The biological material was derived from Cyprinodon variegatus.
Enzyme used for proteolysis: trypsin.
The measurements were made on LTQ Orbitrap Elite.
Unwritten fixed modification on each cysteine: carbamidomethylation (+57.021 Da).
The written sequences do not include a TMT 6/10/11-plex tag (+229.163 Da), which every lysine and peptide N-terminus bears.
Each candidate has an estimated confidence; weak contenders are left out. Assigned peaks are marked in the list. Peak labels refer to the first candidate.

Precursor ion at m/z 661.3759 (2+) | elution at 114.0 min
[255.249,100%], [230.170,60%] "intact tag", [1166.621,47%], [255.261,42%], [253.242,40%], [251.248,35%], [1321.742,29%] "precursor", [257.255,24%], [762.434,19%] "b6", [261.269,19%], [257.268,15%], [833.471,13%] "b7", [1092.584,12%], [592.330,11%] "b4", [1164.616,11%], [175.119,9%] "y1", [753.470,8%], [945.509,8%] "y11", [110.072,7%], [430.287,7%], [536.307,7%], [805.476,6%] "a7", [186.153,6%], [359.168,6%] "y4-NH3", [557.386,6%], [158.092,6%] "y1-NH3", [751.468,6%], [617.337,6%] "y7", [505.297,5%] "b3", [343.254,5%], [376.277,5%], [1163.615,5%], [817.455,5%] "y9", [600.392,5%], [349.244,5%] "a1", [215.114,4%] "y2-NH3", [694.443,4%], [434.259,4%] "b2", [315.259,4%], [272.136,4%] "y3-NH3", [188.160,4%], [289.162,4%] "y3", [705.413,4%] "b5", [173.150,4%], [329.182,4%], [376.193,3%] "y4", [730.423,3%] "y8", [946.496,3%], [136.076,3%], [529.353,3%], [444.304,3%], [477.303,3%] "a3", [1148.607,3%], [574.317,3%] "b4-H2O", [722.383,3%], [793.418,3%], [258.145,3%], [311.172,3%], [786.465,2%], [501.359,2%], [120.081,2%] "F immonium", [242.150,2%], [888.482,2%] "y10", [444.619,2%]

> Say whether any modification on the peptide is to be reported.
No, none to report.

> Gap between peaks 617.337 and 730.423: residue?
Spacing 113.086 -> leucine or isoleucine (L/I), residue mass 113.084.

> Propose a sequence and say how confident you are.
* FGASLGALSGGR (0.99)

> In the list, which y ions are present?
y1, y3, y4, y7, y8, y9, y10 and y11.

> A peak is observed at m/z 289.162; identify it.
m/z 289.162, ion y3, the last 3 residues (GGR), charge 1+.

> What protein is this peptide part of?
Acyl-coenzyme A oxidase (A0A3Q2GIA7), residues 259 to 270; the same sequence is also encoded elsewhere (other genes: 1).